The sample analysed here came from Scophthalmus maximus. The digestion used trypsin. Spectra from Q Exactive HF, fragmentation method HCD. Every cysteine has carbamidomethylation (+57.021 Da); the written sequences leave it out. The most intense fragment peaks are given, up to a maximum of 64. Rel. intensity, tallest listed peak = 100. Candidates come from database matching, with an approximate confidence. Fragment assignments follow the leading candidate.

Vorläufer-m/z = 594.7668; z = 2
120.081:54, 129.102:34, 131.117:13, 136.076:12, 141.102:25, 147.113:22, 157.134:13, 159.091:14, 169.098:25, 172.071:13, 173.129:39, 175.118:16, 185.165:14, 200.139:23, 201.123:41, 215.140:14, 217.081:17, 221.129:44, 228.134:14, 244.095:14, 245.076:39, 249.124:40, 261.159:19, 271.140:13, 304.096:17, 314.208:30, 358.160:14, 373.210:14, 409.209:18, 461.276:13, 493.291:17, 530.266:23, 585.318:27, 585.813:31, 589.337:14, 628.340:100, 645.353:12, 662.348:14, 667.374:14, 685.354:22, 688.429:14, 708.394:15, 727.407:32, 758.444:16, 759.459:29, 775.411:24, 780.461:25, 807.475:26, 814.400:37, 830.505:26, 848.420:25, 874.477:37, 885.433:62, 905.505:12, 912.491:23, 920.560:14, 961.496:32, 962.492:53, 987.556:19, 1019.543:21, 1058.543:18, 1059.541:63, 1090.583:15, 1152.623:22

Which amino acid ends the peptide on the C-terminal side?
K (lysine).

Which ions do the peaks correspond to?
885.43 y7 | 120.08 immonium F | 814.40 y6 | 129.10 y1-H2O | 147.11 y1 | 685.35 y5 | 409.21 y3 | 304.10 b3 | 136.08 immonium Y

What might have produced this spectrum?
DGMAEYLFDK
How sure: secure
Alternative assignments: nothing close

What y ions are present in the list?
y1, y3, y5, y6 and y7.

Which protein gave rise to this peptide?
Ferritin (F2P81_004458, A0A6A4TJQ5), residues 482 to 491; the same sequence is also encoded elsewhere (other genes: 3).